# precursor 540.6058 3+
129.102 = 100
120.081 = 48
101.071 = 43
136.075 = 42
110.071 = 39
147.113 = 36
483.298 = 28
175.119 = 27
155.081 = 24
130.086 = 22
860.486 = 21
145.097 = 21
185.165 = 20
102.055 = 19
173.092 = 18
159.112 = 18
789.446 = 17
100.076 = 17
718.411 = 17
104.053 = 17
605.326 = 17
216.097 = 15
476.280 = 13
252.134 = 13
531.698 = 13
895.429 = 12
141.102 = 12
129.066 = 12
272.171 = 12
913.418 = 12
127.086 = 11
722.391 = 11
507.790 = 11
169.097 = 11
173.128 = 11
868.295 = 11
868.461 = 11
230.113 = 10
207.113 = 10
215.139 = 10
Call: ATQAEMQAALESNKK
Probability correct: 0.99
Theoretical neutral mass: 1618.7985 Da | Share of listed intensity explained: 46% | Bond coverage: 7 of 14 | Neutral mass: 1618.796 Da | Order taken from the database: A1-T2, Q3-Q7, S12-K14
Fragment matches: {"101.071": "Imm-Q", "102.055": "Imm-E", "104.053": "Imm-M", "129.102": "y1-H2O", "130.086": "y1-NH3", "145.097": "a2", "147.113": "y1", "155.081": "b2-H2O", "173.092": "b2", "476.280": "y4", "605.326": "y5", "718.411": "y6", "789.446": "y7", "860.486": "y8"}

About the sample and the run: The sample originates from Drosophila melanogaster. Digestion enzyme: trypsin. The mass spectrometer used was Q Exactive, with HCD as the fragmentation method.